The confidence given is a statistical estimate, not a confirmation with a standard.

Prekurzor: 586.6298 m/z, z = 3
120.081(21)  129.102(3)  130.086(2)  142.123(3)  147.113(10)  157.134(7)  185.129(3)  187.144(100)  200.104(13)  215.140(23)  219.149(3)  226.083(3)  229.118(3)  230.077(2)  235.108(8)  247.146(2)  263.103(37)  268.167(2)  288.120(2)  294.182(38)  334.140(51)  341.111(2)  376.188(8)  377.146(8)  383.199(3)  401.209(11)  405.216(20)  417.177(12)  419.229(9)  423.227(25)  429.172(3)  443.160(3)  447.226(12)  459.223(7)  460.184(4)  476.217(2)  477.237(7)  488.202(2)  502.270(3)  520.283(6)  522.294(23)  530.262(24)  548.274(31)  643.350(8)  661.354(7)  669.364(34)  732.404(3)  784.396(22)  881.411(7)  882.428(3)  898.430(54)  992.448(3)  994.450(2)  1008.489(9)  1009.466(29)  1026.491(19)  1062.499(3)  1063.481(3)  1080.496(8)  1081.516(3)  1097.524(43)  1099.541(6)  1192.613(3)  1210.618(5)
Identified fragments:
- 147.113: y1 +K
- 294.182: y2 +F
- 423.227: y3 +E
- 522.294: y4 +V
- 669.364: y5 +F
- 784.396: y6 +D
- 898.430: y7 +N
- 1026.491: y8 +Q
- 1097.524: y9 +A
- 1210.618: y10 +I
- 215.140: b2 +TI
- 477.237: b4 +FD
- 548.274: b5 +A
- 661.354: b6 +I
- 732.404: b7 +A
- 129.102: y1-H2O
- 130.086: y1-NH3
- 405.216: y3-H2O
- 881.411: y7-NH3
- 1008.489: y8-H2O
- 1009.466: y8-NH3
- 1080.496: y9-NH3
- 1192.613: y10-H2O
- 459.223: b4-H2O
- 530.262: b5-H2O
- 643.350: b6-H2O
- 187.144: a2
- 157.134: int. AI-CO
- 185.129: int. AI
- 200.104: int. AQ
- 219.149: int. FV-CO
- 229.118: int. VE
- 230.077: int. ND
- 235.108: int. FD-CO
- 247.146: int. FV
- 263.103: int. FD
- 334.140: int. FDA
- 376.188: int. IFD
- 377.146: int. NDF
- 429.172: int. AQND
- 447.226: int. IFDA
- 476.217: int. NDFV
- 120.081: immonium F
Rank 1: TIFDAIAQNDFVEFK
Chance of being right: 99%
Molecular formula: C82H120N18O25 | Monoisotopic mass: 1756.8672 Da | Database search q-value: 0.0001 | Precursor neutral mass: 1756.868 Da

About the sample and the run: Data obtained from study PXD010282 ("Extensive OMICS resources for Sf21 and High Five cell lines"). Species listed for the study: Spodoptera frugiperda and Trichoplusia ni. Sample details: strain: High Five; material: cells; extract: tryptic peptides, high pH reversed-phase prefractionated; method: MaxQuant Andromeda peak list, HCD FTMS. The peptides come from proteins digested with trypsin. Fragment m/z values are singly charged equivalents where a charge could be assigned, and as recorded otherwise.